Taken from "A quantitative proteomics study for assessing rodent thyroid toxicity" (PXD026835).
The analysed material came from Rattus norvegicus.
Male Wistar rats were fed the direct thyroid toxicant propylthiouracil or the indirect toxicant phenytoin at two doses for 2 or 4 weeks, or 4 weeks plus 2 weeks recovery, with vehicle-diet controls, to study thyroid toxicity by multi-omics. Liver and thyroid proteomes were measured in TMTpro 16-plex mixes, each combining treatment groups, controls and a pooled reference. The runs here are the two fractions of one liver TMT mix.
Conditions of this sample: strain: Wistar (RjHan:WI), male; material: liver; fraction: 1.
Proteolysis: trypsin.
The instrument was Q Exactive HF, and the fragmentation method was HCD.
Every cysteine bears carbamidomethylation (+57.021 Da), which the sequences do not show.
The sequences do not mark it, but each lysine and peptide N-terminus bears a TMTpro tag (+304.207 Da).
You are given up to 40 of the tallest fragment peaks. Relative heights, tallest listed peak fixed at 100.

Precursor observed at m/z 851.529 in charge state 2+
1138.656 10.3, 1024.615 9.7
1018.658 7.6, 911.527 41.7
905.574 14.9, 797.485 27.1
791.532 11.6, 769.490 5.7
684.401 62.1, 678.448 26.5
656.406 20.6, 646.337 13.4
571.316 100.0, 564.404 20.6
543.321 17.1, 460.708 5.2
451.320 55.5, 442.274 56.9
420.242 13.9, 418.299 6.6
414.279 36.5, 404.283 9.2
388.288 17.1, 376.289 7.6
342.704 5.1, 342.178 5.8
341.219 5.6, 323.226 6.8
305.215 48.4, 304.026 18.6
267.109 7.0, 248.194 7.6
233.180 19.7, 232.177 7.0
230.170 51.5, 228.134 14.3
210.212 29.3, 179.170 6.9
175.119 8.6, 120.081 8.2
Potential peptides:
1. HEIININLK 0.99
Formula: C65[13C]14H134N16[15N]4O20
Monoisotopic mass: 1701.0434 Da
Backbone bonds with an ion: 8 of 8
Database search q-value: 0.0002
Residues whose order the peaks leave open: none
What each peak is:
571.32,b2
684.40,b3
442.27,b1
451.32,y1
305.22,whole tag
911.53,b5
414.28,a1
797.49,b4
678.45,y3
564.40,y2
656.41,a3
543.32,a2
905.57,y5
228.13,IN internal
791.53,y4
1138.66,b7
1024.62,b6
1018.66,y6
342.18,NIN internal
769.49,a4
341.22,IIN internal